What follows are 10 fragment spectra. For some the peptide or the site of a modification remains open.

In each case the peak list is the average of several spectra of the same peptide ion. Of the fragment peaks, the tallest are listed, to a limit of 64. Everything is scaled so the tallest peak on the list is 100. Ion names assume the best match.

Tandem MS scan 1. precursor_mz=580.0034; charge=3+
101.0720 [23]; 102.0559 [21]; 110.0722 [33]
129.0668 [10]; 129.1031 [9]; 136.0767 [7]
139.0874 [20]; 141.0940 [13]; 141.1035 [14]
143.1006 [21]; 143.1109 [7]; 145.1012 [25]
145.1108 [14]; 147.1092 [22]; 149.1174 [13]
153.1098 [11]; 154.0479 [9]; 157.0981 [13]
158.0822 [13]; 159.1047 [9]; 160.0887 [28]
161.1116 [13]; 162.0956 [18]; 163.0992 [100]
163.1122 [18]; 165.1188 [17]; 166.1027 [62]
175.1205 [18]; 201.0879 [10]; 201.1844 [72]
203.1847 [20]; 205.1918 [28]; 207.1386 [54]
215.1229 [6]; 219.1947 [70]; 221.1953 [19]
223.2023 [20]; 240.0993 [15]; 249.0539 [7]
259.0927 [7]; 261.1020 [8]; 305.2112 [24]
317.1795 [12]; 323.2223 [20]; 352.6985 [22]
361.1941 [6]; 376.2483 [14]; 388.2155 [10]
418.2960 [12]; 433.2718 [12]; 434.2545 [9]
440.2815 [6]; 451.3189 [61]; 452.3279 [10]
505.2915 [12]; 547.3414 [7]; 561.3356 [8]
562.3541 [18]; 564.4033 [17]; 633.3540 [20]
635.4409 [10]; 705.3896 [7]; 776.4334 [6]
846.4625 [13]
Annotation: y1 (451.3189), intact tag (305.2112), immonium Q (101.0720), immonium E (102.0559), b3 (633.3540), y2 (564.4033), b1 (376.2483), b6 (846.4625), b2 (505.2915), y1 iso1 (452.3279), y3 (635.4409)
Peptide candidates:
  [+304.2054]-AEQAAAEQALK[+304.2054]: 0.90

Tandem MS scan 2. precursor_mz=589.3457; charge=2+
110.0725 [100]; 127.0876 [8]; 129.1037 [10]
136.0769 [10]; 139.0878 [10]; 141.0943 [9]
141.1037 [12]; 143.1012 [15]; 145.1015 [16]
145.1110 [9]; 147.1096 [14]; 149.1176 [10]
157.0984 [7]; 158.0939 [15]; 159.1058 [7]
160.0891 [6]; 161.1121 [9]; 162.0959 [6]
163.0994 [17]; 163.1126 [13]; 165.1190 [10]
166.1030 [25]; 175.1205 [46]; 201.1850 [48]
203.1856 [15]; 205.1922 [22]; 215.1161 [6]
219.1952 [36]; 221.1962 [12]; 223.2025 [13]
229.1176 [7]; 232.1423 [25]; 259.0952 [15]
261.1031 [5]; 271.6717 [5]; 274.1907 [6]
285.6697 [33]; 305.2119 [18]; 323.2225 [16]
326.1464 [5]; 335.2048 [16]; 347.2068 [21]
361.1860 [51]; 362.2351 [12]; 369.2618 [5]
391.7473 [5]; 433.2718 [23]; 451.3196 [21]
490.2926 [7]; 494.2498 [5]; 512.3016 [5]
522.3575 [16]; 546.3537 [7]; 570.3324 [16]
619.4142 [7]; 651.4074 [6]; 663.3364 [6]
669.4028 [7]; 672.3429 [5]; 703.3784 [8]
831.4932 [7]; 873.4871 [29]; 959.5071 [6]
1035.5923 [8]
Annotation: y1 (175.1205), y3 (347.2068), intact tag (305.2119), y1-NH3 (158.0939), b1 (362.2351), y7 (703.3784), b3 (546.3537), b6 (831.4932)
Peptide candidates:
  [+304.2054]-GIAVADTAR: 0.90

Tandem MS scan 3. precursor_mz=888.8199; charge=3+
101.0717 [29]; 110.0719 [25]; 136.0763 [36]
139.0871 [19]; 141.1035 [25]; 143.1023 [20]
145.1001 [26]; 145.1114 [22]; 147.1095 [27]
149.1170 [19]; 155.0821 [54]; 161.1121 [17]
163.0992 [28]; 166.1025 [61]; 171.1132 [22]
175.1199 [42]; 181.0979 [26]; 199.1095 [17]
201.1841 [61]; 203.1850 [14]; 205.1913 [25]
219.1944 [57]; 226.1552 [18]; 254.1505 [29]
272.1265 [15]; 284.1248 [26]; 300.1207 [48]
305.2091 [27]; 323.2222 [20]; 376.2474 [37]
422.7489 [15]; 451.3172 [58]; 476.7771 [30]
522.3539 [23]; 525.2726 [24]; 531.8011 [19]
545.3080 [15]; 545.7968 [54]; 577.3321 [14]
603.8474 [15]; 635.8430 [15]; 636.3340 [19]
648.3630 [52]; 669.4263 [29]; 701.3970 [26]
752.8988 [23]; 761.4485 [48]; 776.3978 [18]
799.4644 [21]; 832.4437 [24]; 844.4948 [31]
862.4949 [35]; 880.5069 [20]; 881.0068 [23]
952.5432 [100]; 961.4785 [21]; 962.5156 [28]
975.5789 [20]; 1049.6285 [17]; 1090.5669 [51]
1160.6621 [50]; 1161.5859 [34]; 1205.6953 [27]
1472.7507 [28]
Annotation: y6 (952.5432), y1 (451.3172), b5 (648.3630), b10 (1160.6621), b6 (761.4485), PN[+0.9840]S internal (300.1207), b1 (376.2474), b7 (862.4949), b7-H2O (844.4948), y6²⁺ (476.7771), y3 (669.4263), immonium Q (101.0717), PGV internal (254.1505), y9 (1205.6953), intact tag (305.2091), PAD internal (284.1248), y12²⁺ (752.8988), y2 (522.3539), b8 (975.5789), b4 (577.3321)
Peptide candidates:
  [+304.2054]-AGSGALTLGQPN[+0.9840]SPGVPADFAK[+304.2054]: 0.99

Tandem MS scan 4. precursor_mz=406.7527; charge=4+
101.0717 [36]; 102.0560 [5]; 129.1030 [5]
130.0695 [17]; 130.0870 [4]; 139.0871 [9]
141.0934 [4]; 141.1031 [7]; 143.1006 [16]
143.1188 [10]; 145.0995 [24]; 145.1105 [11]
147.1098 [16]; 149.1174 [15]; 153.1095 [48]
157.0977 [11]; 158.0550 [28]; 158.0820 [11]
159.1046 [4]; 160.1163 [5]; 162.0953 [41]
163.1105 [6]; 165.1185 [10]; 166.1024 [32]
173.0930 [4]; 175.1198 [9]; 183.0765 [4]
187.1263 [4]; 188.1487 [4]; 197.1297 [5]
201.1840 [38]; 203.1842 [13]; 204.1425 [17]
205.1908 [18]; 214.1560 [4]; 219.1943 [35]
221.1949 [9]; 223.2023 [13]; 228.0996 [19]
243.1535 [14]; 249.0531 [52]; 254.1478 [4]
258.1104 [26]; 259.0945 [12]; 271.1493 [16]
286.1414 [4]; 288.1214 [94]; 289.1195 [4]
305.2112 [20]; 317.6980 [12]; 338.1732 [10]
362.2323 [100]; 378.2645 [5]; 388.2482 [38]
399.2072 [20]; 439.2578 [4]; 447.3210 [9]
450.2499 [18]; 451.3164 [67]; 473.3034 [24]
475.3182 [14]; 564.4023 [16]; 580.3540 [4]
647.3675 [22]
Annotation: b1 (362.2323), y1 (451.3164), immonium Q (101.0717), b4 (647.3675), intact tag (305.2112), y2 (564.4023), b2 (475.3182), a2 (447.3210)
Peptide candidates:
  [+304.2054]-GIDGLTAQLK[+304.2054]: 0.99

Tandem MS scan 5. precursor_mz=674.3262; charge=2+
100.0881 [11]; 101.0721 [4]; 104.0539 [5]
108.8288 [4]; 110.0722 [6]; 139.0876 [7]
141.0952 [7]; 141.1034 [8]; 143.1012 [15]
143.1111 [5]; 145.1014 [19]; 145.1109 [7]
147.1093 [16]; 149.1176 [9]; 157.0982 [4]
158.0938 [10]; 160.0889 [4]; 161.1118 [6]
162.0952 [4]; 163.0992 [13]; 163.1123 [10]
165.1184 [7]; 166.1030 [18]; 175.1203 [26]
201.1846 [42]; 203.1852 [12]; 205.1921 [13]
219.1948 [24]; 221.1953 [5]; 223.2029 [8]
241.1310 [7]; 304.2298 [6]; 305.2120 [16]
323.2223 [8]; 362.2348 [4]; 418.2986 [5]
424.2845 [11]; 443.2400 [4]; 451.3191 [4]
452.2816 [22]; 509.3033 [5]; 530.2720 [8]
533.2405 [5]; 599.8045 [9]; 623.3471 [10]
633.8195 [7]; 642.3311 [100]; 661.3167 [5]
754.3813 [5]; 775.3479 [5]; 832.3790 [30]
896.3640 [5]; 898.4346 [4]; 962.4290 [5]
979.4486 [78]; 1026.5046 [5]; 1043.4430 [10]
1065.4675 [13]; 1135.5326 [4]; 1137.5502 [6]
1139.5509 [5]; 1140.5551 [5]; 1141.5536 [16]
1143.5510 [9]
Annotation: precursor-CH4SO²⁺ (642.3311), y8-CH4SO (832.3790), y1 (175.1203), b1 (452.2816), intact tag (305.2120), a1 (424.2845), b3 (623.3471), y1-NH3 (158.0938), y5-CH4SO (530.2720), immonium M (104.0539), y7-CH4SO (775.3479), b7 (1026.5046), b2 (509.3033), b4 (754.3813), y6-CH4SO (661.3167), y8 (896.3640), b6 (898.4346), y4-CH4SO (443.2400), immonium Q (101.0721)
Peptide candidates:
  [+304.2054]-FGNMSGQM[+15.9949]R: 0.90

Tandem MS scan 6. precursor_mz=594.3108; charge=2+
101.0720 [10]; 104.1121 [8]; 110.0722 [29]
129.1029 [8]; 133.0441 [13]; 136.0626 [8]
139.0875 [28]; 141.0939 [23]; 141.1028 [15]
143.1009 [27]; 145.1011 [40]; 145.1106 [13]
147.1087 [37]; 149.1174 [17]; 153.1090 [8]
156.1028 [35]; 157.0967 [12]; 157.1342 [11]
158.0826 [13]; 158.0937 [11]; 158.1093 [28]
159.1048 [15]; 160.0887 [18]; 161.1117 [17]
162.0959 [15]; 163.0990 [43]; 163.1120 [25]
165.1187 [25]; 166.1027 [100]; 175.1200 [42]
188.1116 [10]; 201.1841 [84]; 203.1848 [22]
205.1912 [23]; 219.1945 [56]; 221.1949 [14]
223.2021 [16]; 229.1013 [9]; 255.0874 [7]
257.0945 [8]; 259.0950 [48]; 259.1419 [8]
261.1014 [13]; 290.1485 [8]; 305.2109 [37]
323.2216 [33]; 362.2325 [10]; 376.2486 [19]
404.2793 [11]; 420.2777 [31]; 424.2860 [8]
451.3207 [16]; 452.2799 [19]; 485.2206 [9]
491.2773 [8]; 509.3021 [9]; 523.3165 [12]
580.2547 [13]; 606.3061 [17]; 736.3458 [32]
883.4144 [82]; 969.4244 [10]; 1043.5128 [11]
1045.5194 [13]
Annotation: y1 (175.1200), intact tag (305.2109), y7 (736.3458), b1 (452.2799), y5 (580.2547), immonium C(cam) (133.0441), y1-NH3 (158.0937), b2 (509.3021), y2-NH3 (259.1419), a1 (424.2860)
Peptide candidates:
  [+304.2054]-FGVSGC[+57.0215]TR: 0.90

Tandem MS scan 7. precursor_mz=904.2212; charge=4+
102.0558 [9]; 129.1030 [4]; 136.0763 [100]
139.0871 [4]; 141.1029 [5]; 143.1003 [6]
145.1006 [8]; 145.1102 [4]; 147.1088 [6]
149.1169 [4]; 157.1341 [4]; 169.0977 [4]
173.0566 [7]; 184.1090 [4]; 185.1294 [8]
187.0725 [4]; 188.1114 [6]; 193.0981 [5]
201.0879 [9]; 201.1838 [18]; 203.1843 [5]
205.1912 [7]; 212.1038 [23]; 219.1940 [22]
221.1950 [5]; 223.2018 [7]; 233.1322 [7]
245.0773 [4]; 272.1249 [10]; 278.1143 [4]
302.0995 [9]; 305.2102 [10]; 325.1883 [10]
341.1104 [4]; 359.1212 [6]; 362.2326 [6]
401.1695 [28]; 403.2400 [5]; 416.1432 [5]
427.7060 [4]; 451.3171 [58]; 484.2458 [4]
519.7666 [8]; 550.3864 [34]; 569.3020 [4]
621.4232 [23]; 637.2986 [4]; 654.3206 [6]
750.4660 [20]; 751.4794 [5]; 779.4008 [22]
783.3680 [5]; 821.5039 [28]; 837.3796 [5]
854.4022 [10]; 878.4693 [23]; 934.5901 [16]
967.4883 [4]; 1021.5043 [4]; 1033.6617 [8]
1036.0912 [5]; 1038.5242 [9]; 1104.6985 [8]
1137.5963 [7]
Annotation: immonium Y (136.0763), y1 (451.3171), y2 (550.3864), y5 (821.5039), VGDE internal (401.1695), PN internal (212.1038), y3 (621.4232), y4 (750.4660), y6 (934.5901), PNL internal (325.1883), VGD internal (272.1249), intact tag (305.2102), AE internal (201.0879), GDE internal (302.0995), immonium E (102.0558), AL internal (185.1294), y7 (1033.6617), y8 (1104.6985), GD internal (173.0566), b1 (362.2326), GDEG internal (359.1212), AP-CO internal (141.1029), y18²⁺ (1036.0912), y4 iso1 (751.4794), EG internal (187.0725), DE internal (245.0773), GGY internal (278.1143), PN-CO internal (184.1090), AP internal (169.0977), AL-CO internal (157.1341)
Peptide candidates:
  [+304.2054]-GM[+15.9949]NTAVGDEGGYAPNLGSNAEALAVIAEAVK[+304.2054]: 0.75
  [+304.2054]-GMNTAVGDEGGYAP[+15.9949]NLGSNAEALAVIAEAVK[+304.2054]: 0.15
Same sequence; the site is what is uncertain.

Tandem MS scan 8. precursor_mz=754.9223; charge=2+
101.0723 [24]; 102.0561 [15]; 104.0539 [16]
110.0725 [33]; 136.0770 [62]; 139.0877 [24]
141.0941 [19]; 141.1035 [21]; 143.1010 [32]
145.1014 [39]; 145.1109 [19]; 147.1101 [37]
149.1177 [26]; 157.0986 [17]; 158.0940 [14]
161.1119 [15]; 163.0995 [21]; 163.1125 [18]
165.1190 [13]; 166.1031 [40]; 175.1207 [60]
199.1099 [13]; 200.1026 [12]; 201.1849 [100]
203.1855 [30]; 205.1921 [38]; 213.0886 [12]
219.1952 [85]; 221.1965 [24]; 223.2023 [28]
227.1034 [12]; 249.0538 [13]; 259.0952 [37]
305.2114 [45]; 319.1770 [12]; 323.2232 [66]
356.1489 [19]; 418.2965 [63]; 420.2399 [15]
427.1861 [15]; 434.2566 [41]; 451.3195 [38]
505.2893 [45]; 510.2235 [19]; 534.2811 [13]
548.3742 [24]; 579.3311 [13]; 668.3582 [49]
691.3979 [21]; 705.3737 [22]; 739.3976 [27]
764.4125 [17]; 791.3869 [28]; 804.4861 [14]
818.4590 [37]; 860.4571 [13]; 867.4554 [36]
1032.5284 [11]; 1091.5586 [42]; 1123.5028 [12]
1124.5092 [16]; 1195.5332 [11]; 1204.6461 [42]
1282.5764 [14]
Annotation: b1 (418.2965), y1 (175.1207), intact tag (305.2114), y10 (1091.5586), y7 (818.4590), a3 (548.3742), immonium Q (101.0723), y6 (705.3737), b4 (691.3979), y1-NH3 (158.0940), b5 (804.4861)
Peptide candidates:
  [+304.2054]-ISADLPFAQSR: 0.90

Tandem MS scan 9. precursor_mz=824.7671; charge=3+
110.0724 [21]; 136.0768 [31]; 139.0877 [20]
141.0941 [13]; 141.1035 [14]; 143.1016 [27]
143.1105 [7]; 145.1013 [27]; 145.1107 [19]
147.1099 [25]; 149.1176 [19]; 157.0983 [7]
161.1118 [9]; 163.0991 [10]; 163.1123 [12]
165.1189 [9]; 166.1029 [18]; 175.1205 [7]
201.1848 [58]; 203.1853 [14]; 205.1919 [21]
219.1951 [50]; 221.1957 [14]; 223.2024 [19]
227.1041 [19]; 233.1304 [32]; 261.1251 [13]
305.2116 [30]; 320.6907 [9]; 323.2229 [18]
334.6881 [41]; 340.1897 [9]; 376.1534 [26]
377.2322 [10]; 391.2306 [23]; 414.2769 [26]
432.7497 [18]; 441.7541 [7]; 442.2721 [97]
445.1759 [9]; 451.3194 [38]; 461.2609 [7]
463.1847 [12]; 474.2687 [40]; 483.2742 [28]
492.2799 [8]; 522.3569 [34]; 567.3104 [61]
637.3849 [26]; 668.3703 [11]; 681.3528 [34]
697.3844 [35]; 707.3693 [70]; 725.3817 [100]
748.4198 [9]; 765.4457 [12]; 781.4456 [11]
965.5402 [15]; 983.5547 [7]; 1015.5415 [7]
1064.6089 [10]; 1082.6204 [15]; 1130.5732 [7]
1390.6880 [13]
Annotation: b1 (442.2721), b3²⁺ (334.6881), y1 (451.3194), y2 (522.3569), immonium Y (136.0768), intact tag (305.2116), b6-H2O²⁺ (483.2742), y3 (637.3849), PYD internal (376.1534), a1 (414.2769), b4²⁺ (391.2306), immonium H (110.0724), b5-H2O²⁺ (432.7497), b6-H2O (965.5402), b7 (1082.6204), y9 (1390.6880), PYDS internal (463.1847), y4 (765.4457), b4 (781.4456), b3 (668.3703), b7-H2O (1064.6089), y4-NH3 (748.4198), PEI internal (340.1897), b6²⁺ (492.2799), y6 (1015.5415), y7 (1130.5732), b6 (983.5547), b5²⁺ (441.7541)
Peptide candidates:
  [+304.2054]-HPEITTVPYDSYQN[+0.9840]AK[+304.2054]: 0.99

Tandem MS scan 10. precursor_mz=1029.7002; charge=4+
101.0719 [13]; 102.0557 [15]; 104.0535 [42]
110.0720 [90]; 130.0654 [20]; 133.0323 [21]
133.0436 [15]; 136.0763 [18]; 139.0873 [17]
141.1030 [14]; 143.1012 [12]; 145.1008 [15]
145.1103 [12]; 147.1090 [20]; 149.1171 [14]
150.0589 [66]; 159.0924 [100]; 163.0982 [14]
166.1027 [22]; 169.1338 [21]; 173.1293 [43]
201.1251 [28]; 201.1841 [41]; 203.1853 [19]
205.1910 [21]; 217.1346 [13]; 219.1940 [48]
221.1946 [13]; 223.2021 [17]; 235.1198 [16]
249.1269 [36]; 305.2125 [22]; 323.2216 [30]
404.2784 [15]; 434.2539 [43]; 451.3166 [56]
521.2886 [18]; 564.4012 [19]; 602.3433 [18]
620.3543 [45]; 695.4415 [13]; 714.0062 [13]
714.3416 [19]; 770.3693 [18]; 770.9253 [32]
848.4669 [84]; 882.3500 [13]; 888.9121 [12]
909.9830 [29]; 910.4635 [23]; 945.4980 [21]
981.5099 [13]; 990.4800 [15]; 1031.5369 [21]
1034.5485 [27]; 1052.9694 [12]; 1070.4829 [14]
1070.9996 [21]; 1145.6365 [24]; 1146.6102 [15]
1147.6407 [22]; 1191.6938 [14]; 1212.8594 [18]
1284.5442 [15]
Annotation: immonium W (159.0924), immonium H (110.0720), b5 (848.4669), y1 (150.0589), b3 (620.3543), b1 (434.2539), TV-CO internal (173.1293), immonium M (104.0535), y2 (249.1269), TV internal (201.1251), b6 (1034.5485), b7 (1147.6407), intact tag (305.2125), b15²⁺ iso1 (1070.9996), b15³⁺ iso1 (714.3416), b3-H2O (602.3433), b2 (521.2886), HP internal (235.1198), immonium C(cam) (133.0436), immonium E (102.0557), b14²⁺ (990.4800), b15²⁺ (1070.4829), b15³⁺ (714.0062), immonium Q (101.0719)
Peptide candidates:
  [+304.2054]-ESVVEWLMTNHPHDC[+57.0215]PVC[+57.0215]EEGGNC[+57.0215]HLQDMTVM: 0.90

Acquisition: The sample originates from Escherichia coli. Fragmentation method: HCD.